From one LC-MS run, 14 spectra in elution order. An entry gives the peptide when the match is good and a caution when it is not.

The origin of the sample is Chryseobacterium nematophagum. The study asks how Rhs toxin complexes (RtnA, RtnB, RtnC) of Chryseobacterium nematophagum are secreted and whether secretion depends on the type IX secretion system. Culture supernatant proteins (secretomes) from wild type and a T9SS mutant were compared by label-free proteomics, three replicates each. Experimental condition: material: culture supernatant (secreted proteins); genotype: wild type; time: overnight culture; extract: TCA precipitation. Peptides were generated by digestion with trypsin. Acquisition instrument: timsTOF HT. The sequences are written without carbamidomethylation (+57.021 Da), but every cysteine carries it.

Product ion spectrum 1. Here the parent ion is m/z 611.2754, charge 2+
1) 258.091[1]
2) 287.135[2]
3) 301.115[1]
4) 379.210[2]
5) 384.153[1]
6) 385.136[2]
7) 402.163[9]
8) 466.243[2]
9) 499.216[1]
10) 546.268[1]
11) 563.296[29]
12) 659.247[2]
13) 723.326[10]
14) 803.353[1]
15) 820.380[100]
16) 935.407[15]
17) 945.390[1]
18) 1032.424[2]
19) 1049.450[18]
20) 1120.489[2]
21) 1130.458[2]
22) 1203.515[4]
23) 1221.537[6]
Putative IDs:
#1 TANDPCPSGFR, near certain
Annotation:
379.210  y3 +GFR
466.243  y4 +S
563.296  y5 +P
723.326  y6 +C
820.380  y7 +P
935.407  y8 +D
1049.450  y9 +N
1120.489  y10 +A
287.135  b3 +TAN
402.163  b4 +D
499.216  b5 +P
659.247  b6 +C
546.268  y5-NH3
803.353  y7-NH3
1032.424  y9-NH3
384.153  b4-H2O
385.136  b4-NH3
1221.537  precursor
258.091  internal-PC
301.115  internal-AND

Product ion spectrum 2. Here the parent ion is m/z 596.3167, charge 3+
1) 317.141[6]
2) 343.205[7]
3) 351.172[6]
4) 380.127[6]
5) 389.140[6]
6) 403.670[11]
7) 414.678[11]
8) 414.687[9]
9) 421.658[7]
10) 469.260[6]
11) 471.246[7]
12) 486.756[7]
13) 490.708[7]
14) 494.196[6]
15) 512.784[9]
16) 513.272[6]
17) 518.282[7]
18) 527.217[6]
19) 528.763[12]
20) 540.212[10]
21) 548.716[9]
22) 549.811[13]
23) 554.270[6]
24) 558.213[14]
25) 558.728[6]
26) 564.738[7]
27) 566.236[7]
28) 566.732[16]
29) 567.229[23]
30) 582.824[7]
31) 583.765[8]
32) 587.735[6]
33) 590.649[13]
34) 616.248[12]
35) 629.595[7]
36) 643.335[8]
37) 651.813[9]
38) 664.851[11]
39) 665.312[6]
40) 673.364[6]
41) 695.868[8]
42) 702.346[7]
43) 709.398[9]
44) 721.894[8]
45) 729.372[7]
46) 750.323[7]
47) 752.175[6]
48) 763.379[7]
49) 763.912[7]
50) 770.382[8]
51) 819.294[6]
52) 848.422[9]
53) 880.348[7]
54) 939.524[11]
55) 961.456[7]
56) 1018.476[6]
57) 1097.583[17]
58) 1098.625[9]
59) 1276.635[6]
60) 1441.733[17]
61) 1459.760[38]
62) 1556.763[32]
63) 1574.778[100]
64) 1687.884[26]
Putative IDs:
#1 VIDNTFSAGHKIEEVK, very likely
Annotation:
939.524  y8
1097.583  y10 +SA
673.364  y12++ +TF
1459.760  y13 +N
1574.778  y14 +D
1687.884  y15 +I
848.422  b8
664.851  y12-NH3++
1441.733  y13-H2O
1556.763  y14-H2O
590.649  precursor-NH3+++
471.246  internal-IEEV

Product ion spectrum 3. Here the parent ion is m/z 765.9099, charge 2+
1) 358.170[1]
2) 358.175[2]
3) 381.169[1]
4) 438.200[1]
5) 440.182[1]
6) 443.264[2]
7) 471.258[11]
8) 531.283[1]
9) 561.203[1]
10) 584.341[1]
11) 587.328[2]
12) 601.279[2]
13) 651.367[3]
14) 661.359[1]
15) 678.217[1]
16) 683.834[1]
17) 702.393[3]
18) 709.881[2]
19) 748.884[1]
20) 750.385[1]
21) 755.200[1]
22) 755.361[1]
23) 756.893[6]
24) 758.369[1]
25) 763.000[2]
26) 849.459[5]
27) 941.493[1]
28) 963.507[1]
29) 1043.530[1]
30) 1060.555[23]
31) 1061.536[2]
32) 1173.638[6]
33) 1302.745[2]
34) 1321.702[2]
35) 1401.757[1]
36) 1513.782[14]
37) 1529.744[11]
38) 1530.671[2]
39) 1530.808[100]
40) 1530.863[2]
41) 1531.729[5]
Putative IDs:
#1 NDKLPNFLNDKGR, near certain
Annotation:
702.393  y6
849.459  y7 +F
963.507  y8 +N
1060.555  y9 +P
1173.638  y10 +L
587.328  y10++
651.367  y11++ +K
358.170  b3 +NDK
471.258  b4 +L
1043.530  y9-NH3
443.264  a4
756.893  precursor-H2O++
1530.808  precursor
358.175  internal-NDK

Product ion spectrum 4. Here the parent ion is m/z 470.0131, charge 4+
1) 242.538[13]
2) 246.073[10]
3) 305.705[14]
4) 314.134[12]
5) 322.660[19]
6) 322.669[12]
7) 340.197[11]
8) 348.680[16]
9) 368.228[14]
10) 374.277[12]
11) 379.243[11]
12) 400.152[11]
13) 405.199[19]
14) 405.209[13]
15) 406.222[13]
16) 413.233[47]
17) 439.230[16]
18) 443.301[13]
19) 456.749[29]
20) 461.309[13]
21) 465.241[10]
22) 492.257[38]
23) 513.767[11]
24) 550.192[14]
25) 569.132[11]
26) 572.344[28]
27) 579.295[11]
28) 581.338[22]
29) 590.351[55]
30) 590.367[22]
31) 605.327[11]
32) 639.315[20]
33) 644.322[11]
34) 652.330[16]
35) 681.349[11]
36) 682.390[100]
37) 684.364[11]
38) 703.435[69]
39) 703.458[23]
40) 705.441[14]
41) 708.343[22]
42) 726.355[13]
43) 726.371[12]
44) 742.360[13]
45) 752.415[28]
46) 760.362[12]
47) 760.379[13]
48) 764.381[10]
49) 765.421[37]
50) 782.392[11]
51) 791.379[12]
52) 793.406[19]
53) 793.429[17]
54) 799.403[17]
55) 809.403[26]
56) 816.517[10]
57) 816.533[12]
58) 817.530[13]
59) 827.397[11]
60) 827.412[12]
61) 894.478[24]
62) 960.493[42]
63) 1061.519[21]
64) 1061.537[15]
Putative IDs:
#1 TVRPLDYDTILESVKK, very likely
Annotation:
374.277  y3 +VKK
461.309  y4 +S
590.351  y5 +E
703.435  y6 +L
816.517  y7 +I
682.390  b6
1061.519  b9 +YDT
443.301  y4-H2O
572.344  y5-H2O
340.197  b3-NH3
579.295  b10-NH3++
793.406  b14-NH3++

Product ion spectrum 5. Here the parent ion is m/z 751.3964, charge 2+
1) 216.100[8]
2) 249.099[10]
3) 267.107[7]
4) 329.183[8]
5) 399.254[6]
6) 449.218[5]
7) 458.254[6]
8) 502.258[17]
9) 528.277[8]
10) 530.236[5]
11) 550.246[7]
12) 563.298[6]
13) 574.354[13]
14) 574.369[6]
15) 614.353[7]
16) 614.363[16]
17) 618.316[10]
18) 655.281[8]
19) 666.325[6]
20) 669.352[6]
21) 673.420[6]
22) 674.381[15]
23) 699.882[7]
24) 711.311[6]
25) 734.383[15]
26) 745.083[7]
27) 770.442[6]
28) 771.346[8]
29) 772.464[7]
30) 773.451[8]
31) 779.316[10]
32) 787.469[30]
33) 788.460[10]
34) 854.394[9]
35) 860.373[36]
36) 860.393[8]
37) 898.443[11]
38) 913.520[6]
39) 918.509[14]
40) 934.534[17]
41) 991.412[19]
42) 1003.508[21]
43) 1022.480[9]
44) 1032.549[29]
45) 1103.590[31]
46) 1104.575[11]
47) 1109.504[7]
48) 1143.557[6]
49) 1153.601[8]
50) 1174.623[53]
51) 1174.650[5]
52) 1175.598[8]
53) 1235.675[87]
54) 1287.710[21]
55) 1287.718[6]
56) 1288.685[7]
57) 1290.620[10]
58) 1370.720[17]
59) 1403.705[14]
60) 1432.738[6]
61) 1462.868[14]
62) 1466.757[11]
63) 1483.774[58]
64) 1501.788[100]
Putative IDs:
#1 EHPGFFITGIVER, very likely
Annotation:
674.381  y6
787.469  y7 +I
934.534  y8 +F
1235.675  y11 +PGF
267.107  b2 +EH
329.183  y6-NH3++
770.442  y7-NH3
249.099  b2-H2O
Further peaks fit a co-eluting peptide: SQIAANMNVNVTLK, charge 2, m/z 751.89; its peaks: y5 574.354, y6 673.420, y8 918.509, y9 1032.549, y10 1103.590, y11 1174.623, y12 1287.710

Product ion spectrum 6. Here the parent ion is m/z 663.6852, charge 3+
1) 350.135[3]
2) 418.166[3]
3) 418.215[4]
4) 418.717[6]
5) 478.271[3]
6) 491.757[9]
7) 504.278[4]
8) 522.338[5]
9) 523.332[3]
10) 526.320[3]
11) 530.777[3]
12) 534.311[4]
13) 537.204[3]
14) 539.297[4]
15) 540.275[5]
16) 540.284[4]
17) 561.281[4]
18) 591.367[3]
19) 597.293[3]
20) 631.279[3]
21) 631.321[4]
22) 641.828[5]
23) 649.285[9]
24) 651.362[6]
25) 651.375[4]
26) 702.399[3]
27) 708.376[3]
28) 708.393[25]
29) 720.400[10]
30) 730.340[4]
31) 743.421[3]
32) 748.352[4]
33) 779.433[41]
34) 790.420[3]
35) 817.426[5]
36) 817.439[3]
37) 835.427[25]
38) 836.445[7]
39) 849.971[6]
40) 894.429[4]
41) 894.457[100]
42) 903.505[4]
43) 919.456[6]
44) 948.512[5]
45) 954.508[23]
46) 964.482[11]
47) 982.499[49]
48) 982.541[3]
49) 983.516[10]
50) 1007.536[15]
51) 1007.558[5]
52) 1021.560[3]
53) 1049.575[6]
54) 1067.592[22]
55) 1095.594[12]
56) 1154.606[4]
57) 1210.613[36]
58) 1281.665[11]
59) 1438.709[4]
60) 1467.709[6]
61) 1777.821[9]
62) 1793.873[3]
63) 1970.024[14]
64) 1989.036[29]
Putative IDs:
#1 KKNTFTDFIDAGEYLVK, near certain
Annotation:
522.338  y4
651.375  y5 +E
708.393  y6 +G
779.433  y7 +A
894.457  y8 +D
1007.536  y9 +I
504.278  y9++
1154.606  y10 +F
540.275  y14+++
720.400  b6
835.427  b7 +D
418.215  b7++
982.499  b8 +F
491.757  b8++
1095.594  b9 +I
1210.613  b10 +D
1281.665  b11 +A
1467.709  b13 +GE
702.399  b6-H2O
817.426  b7-H2O
964.482  b8-H2O
539.297  b9-H2O++
597.293  b10-NH3++
954.508  a8
1067.592  a9
1989.036  precursor
350.135  internal-GEY

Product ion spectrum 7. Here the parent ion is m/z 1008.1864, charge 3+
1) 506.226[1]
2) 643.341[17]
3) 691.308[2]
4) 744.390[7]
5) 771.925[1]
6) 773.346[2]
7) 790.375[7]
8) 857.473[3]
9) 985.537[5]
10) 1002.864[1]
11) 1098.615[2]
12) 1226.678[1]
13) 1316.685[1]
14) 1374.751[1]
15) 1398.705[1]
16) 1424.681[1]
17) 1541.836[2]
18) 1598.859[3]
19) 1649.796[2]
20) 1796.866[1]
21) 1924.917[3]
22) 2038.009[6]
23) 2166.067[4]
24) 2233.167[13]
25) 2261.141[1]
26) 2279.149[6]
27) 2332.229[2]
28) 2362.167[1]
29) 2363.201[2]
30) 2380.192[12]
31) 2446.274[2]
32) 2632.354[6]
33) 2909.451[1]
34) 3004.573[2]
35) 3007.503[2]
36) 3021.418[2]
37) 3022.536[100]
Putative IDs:
#1 INYDANVPTDHLAGPAFQIQITPPSTNK, near certain
Annotation:
643.341  y6
744.390  y7 +T
857.473  y8 +I
985.537  y9 +Q
1098.615  y10 +I
1226.678  y11 +Q
1541.836  y14 +PAF
1598.859  y15 +G
2233.167  y21
2332.229  y22 +V
2446.274  y23 +N
2632.354  y25 +DA
1316.685  y25++
2909.451  y27 +NY
506.226  b4
691.308  b6 +AN
790.375  b7 +V
1424.681  b13
1649.796  b16 +GPA
1796.866  b17 +F
1924.917  b18 +Q
2038.009  b19 +I
2166.067  b20 +Q
2279.149  b21 +I
2380.192  b22 +T
773.346  b7-NH3
2261.141  b21-H2O
3022.536  precursor

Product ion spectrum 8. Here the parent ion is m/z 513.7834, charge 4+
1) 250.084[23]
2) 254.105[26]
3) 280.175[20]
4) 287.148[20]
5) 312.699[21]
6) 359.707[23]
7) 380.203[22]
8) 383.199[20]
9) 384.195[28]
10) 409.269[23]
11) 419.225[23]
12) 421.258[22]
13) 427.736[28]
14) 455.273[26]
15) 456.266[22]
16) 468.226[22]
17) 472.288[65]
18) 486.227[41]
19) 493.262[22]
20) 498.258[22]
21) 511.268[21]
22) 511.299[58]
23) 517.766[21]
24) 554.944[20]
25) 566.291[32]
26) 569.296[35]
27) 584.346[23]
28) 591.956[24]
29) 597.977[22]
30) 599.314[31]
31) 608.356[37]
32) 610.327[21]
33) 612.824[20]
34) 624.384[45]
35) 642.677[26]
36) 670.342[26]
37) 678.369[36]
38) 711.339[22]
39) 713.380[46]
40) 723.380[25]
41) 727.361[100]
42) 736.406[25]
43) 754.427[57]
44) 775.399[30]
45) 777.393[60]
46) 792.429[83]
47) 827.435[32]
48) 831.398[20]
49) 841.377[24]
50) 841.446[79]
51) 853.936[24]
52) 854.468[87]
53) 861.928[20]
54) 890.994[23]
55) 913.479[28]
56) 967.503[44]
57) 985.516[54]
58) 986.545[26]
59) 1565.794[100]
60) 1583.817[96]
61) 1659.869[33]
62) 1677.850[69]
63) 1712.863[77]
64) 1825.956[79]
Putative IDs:
#1 IILENGGKELMTEIKNHL, near certain
Annotation:
383.199  y3 +NHL
511.299  y4 +K
624.384  y5 +I
312.699  y5++
854.468  y7 +TE
427.736  y7++
985.516  y8 +M
493.262  y8++
678.369  y11++ +KEL
1583.817  y14 +NGG
792.429  y14++
1712.863  y15 +E
1825.956  y16 +L
913.479  y16++
736.406  y6-NH3
419.225  y7-NH3++
967.503  y8-H2O
1565.794  y14-H2O
380.203  internal-KNH

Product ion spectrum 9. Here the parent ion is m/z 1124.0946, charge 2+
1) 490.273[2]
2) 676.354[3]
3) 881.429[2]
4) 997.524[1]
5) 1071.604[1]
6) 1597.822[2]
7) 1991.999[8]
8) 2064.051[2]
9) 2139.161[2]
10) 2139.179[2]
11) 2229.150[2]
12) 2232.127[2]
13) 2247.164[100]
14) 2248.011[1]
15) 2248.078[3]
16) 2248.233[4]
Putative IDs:
#1 ALAPHWPEASYFNIYIINK, toss-up
Annotation:
1991.999  y16
490.273  b5
676.354  b6 +W
2247.164  precursor

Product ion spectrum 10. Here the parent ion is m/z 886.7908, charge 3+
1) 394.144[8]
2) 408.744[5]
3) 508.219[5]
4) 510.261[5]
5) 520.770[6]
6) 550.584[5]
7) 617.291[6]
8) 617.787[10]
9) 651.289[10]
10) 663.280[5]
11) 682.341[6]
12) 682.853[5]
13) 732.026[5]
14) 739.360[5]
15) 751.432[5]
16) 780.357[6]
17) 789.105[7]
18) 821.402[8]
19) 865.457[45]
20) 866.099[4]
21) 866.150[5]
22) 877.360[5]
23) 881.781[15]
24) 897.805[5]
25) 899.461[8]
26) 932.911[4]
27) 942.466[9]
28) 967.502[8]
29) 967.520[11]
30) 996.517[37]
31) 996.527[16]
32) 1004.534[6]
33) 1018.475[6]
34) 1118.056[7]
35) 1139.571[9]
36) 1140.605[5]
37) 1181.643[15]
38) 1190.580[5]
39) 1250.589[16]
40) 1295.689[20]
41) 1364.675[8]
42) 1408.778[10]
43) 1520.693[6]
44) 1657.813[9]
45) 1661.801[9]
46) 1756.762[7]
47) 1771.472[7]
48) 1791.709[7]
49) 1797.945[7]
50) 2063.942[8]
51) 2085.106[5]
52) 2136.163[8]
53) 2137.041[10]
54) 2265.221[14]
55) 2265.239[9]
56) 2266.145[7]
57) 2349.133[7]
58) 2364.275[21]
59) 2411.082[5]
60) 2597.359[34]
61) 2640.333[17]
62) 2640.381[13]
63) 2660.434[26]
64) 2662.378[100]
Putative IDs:
#1 M[Oxidation]M[Oxidation]VEKPLQNFINTLTDKIEAYK, near certain
Annotation:
510.261  y4
751.432  y6 +KI
967.502  y8 +TD
1181.643  y10 +TL
1295.689  y11 +N
1408.778  y12 +I
1797.945  y15 +QNF
899.461  y15++
1004.534  y17++ +PL
2136.163  y18 +K
2265.221  y19 +E
2364.275  y20 +V
394.144  b3 +M[Oxidation]M[Oxidation]V
651.289  b5 +EK
1250.589  b10
682.341  b11++ +I
739.360  b12++ +N
1139.571  b19++
617.291  b10-NH3++
2085.106  b18-CH4SO
865.457  precursor-CH4SO+++

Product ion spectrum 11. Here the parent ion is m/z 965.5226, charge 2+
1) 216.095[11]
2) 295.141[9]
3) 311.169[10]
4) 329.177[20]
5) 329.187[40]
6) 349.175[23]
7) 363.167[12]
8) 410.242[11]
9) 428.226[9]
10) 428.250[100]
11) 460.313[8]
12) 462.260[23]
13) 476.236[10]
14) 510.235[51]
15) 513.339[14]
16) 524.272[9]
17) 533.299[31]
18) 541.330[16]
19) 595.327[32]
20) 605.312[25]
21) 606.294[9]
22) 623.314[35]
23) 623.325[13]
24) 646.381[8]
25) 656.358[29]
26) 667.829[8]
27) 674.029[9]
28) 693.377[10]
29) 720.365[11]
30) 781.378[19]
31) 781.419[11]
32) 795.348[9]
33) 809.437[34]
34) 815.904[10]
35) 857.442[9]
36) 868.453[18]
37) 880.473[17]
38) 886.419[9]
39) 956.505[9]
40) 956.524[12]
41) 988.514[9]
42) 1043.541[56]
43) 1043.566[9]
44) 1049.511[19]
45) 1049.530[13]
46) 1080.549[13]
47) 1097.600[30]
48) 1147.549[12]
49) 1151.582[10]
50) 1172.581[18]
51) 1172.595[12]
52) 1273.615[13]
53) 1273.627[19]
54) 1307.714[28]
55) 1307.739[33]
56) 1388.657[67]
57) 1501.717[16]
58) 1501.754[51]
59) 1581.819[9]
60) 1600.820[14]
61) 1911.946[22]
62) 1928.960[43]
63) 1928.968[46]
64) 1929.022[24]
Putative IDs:
#1 NTFFLPIPLVQNGNDLK, very likely
Annotation:
1097.600  y10
1307.739  y12 +PI
216.095  b2 +NT
363.167  b3 +F
510.235  b4 +F
623.314  b5 +L
720.365  b6 +P
1080.549  y10-NH3
605.312  b5-H2O
606.294  b5-NH3
595.327  a5
956.524  precursor-H2O++
Further peaks fit a co-eluting peptide: NTLVLDTEYAYIALSDK, charge 2, m/z 965.00; its peaks: b4 428.250, y6 646.381, b6 656.358, y7 809.437, y8 880.473, y9 1043.541, b9 1049.511, y10 1172.581, y11 1273.627, y12 1388.657, y14 1600.820

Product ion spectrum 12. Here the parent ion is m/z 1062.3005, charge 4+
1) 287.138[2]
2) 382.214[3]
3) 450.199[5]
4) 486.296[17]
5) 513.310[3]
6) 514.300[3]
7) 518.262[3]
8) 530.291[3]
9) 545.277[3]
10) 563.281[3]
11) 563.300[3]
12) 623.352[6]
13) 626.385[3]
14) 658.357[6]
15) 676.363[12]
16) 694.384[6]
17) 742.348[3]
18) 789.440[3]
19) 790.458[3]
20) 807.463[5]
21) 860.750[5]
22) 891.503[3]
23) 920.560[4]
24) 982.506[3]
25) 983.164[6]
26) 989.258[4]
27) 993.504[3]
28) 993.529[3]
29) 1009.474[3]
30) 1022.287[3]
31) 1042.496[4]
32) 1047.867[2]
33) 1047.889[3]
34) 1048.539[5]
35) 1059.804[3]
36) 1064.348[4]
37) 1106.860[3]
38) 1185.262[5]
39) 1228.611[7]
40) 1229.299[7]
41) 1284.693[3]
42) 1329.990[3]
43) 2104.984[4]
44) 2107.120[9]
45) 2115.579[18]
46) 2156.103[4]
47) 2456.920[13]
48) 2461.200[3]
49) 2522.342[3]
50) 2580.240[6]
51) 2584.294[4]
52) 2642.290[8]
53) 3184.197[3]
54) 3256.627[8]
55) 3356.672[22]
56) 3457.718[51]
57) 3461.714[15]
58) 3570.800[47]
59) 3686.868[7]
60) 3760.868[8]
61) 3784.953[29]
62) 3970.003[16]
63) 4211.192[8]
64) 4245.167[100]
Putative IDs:
#1 YIGQTLITTDGNTLLGADDKAGCAEIVTAAEYLIAHPEIK, very likely
Annotation:
486.296  y4
623.352  y5 +H
694.384  y6 +A
807.463  y7 +I
920.560  y8 +L
2156.103  y20
2642.290  y25
3356.672  y32
3457.718  y33 +T
3570.800  y34 +I
1228.611  y35+++ +L
3784.953  y36 +T
3970.003  y38 +GQ
563.281  b5
676.363  b6 +L
789.440  b7 +I
3760.868  b36
790.458  y7-NH3
545.277  b5-H2O
658.357  b6-H2O

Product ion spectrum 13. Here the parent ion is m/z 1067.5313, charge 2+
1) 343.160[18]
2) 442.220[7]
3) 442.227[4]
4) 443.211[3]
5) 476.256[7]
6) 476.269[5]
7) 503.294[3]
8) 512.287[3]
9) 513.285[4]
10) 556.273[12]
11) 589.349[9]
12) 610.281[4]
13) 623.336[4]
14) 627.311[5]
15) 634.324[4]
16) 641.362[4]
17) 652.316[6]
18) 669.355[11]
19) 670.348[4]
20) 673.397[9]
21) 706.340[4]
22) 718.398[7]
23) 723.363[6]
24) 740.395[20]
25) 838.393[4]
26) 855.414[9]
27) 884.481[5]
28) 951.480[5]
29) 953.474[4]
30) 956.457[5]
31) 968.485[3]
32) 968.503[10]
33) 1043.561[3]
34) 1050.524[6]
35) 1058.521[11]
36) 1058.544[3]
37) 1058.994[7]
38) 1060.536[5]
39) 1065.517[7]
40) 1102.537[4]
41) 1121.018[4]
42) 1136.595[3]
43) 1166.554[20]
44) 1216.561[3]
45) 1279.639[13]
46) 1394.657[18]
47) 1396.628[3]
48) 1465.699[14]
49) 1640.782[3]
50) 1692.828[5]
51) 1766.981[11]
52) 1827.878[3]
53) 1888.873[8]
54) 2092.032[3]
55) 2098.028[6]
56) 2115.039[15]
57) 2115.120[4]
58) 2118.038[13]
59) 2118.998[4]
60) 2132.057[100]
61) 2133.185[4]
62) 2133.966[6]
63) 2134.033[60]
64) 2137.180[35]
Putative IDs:
#1 DINVNLADLTDTMELGIMR, near certain
Annotation:
476.269  y4
589.349  y5 +L
718.398  y6 +E
1065.517  y9 +DTM
1166.554  y10 +T
1279.639  y11 +L
1394.657  y12 +D
1465.699  y13 +A
1692.828  y15 +NL
953.474  y17++ +NV
343.160  b3 +DIN
442.227  b4 +V
556.273  b5 +N
669.355  b6 +L
740.395  b7 +A
855.414  b8 +D
968.503  b9 +L
723.363  b7-NH3
838.393  b8-NH3
951.480  b9-NH3
1640.782  b15-H2O
641.362  a6
1058.521  precursor-H2O++

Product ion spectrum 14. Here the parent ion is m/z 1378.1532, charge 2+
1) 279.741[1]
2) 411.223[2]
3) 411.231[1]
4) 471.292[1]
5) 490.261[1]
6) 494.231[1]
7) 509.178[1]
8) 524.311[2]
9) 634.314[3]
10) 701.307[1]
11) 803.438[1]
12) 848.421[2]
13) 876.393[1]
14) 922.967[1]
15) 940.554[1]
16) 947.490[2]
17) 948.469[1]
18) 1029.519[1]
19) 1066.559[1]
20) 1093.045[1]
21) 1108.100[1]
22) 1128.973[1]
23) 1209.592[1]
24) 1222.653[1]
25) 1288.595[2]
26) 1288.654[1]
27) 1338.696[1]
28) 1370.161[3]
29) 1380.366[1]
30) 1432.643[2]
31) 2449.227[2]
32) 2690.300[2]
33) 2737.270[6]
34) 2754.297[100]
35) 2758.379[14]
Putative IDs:
#1 LMELFDVVDFNGDGVNDSTYITYK, very likely
Annotation:
411.223  y3 +TYK
524.311  y4 +I
1432.643  y13
848.421  b7
947.490  b8 +V
1209.592  b10 +DF